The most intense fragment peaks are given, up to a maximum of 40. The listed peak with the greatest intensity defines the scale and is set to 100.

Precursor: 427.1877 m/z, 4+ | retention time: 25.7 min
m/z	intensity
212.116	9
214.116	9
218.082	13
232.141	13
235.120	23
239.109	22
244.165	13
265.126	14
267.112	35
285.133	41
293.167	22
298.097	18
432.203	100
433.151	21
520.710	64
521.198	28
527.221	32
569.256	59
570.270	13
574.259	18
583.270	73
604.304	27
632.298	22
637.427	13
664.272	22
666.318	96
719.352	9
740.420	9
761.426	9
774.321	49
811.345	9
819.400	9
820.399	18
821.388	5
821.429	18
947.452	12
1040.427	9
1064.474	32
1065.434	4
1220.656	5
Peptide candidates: {"HEPYHFNDPHC[Carbamidomethyl]PR": "99%"}
Formula: C75H100N24O21S | Theoretical neutral mass: 1704.7216 Da | Precursor mass error: +0.1 ppm | Backbone bonds with an ion: 7 of 12 | Source protein: Protein phosphatase 1 regulatory subunit 14A (LOC110533489, A0A060YJX7) | Residues: 141-153 | Protein's organism: Oncorhynchus mykiss
Ions assigned:
239.109	a2
267.112	b2
285.133	y4++
298.097	HC[Carbamidomethyl] internal
432.203	y3
520.710	b8++
527.221	b4
569.256	y4
664.272	b5
666.318	y5
774.321	PYHFND internal
811.345	b6
1040.427	b8

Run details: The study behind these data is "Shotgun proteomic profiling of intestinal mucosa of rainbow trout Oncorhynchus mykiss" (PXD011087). The sample was sourced from Oncorhynchus mykiss. Experimental condition: material: posterior intestinal mucosa; treatment: mock exposure (sterile tryptic soya broth); time: 3 days post exposure; extract: FASP tryptic digest. Digest: trypsin. Which instrument? TripleTOF 5600.